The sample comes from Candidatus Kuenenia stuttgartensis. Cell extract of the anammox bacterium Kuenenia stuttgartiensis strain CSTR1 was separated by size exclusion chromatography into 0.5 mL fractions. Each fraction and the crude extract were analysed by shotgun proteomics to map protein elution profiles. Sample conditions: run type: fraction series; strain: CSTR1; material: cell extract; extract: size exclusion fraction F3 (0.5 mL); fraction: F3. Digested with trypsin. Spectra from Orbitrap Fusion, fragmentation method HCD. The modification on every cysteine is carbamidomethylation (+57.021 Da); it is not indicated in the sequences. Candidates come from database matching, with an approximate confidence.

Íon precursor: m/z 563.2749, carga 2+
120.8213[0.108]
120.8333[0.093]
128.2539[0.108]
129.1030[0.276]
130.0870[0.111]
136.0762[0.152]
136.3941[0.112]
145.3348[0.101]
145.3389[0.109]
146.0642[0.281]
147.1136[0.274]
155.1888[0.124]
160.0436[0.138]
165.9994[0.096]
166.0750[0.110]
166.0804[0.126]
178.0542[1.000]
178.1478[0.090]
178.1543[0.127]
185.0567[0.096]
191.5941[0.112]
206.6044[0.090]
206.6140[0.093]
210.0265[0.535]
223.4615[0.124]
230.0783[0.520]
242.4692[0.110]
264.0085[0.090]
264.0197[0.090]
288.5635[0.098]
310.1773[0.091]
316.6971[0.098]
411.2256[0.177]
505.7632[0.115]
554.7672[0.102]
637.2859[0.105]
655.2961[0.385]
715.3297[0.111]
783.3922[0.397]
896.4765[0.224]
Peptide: DNLKEDTYK
Confidence: 0.99
Modifications: none
Chemical formula: C48H76N12O19
Calculated mass: 1124.5350 Da
Bond coverage: 7 of 8
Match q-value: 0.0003
Ion assignments: 230.0783 is b_2 | 783.3922 is y_6 | 655.2961 is y_5 | 129.1030 is y_1-H2O | 147.1136 is y_1 | 896.4765 is y_7 | 411.2256 is y_3 | 136.0762 is immonium Y | 505.7632 is y_8²⁺ | 130.0870 is y_1-NH3 | 715.3297 is b_6 | 637.2859 is y_5-H2O | 554.7672 is precursor-NH3²⁺ | 310.1773 is y_2